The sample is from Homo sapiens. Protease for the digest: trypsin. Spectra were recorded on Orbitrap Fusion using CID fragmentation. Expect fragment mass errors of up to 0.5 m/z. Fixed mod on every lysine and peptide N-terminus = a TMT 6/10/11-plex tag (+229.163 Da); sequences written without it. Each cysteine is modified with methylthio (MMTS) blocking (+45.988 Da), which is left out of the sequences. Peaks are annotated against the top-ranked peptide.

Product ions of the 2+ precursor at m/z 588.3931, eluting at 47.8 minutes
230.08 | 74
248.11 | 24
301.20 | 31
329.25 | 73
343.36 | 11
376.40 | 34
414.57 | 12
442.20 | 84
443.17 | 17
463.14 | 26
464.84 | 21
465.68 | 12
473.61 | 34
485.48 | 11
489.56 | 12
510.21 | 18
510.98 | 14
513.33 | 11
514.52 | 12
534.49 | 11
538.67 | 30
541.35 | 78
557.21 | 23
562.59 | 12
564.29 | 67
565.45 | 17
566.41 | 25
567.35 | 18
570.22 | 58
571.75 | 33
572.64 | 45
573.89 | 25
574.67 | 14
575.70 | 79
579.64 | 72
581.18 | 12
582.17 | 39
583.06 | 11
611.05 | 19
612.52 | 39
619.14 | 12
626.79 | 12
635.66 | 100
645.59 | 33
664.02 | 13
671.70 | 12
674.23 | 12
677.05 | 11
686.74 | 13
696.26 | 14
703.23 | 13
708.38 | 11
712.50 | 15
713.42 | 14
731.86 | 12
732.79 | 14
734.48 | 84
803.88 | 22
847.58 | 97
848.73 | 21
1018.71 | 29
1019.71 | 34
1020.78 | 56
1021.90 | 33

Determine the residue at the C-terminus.
Lysine (K).

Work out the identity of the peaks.
y1 (376.40), y2 (463.14), y3 (564.29), y4 (635.66), y5 (734.48), y6 (847.58), b1 (329.25), b2 (442.20), b3 (541.35), b4 (612.52), a1 (301.20), a3 (513.33), parent-18^2 (579.64), b2 M+1 (443.17), y3 M+1 (565.45), y6 M+1 (848.73)

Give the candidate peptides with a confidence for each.
* VIVATSK, 0.99

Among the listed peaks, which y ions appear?
y1, y2, y3, y4, y5 and y6.